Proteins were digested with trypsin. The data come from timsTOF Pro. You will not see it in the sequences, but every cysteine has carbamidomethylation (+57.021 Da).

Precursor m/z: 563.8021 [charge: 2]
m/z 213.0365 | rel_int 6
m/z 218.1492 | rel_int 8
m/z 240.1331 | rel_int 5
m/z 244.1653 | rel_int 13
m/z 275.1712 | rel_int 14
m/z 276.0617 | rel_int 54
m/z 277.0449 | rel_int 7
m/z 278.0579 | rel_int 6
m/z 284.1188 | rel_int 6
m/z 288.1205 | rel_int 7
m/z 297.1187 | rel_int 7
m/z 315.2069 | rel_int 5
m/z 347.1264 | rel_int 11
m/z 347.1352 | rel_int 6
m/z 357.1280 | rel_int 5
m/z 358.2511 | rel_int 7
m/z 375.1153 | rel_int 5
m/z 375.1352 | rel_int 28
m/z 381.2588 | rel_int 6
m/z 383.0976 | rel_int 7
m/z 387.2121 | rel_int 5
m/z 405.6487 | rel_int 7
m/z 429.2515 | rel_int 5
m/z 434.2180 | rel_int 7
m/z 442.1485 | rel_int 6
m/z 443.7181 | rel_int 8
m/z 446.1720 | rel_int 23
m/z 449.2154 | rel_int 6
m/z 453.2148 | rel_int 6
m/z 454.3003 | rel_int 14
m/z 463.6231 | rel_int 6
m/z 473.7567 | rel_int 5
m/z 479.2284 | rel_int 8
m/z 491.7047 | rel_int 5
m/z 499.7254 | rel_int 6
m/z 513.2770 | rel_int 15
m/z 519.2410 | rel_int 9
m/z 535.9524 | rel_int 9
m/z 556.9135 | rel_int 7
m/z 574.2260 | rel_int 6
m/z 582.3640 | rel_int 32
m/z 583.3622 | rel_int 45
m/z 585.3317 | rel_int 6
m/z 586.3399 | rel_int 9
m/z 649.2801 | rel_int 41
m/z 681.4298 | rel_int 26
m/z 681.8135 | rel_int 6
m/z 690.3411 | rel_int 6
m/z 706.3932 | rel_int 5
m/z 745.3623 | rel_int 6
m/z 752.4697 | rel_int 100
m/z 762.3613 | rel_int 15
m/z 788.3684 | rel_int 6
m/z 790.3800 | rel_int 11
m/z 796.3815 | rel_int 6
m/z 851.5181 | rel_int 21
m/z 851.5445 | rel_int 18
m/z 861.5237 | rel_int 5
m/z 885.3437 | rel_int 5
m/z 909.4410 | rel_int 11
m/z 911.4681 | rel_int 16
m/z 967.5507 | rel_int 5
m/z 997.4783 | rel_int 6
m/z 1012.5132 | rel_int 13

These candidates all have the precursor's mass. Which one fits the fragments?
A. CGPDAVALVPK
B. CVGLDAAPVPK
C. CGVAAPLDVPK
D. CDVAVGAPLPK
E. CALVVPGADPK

CDVAVGAPLPK, option D. Number of matched b and y ions: 1 for A, 2 for B, 1 for C, 9 for D and 1 for E.

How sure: 0.99
Marked peaks: y2 (244.1653), b2 (276.0617), a3 (347.1352), b3-H2O (357.1280), b3 (375.1352), b4 (446.1720), y4 (454.3003), y6 (582.3640), y7 (681.4298), y8 (752.4697), y9 (851.5445)